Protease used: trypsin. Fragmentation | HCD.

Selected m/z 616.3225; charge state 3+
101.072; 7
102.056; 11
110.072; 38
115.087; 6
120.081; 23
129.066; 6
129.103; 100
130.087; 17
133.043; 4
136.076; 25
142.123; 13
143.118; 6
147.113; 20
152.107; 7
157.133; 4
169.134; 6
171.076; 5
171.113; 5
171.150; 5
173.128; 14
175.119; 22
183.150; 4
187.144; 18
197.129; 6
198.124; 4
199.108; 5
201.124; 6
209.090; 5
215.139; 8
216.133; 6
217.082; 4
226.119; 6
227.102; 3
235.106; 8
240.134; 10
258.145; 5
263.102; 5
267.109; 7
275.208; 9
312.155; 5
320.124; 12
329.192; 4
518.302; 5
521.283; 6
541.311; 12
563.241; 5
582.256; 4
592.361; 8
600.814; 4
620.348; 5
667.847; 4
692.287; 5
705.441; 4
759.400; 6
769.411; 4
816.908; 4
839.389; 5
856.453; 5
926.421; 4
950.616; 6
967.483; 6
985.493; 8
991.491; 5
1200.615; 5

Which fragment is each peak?
y1 +K (147.113); y2 +K (275.208); y4 +HE (541.311); y6 +ID (769.411); y7 +S (856.453); y8 +E (985.493); y10 +SK (1200.615); y10^2 (600.814); y13^2 +FGL (759.400); y14^2 +D (816.908); b2 +LT (215.139); y1-18 (129.103); y1-17 (130.087); y8-18 (967.483); b2-18 (197.129); b3-18 (312.155); a2 (187.144); internal-GLS-18 (240.134); internal-GLS (258.145); internal-DFG (320.124); immonium E (102.056); immonium H (110.072); immonium F (120.081)

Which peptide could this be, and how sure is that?
1) LTDFGLSKESIDHEKK (confidence 0.99)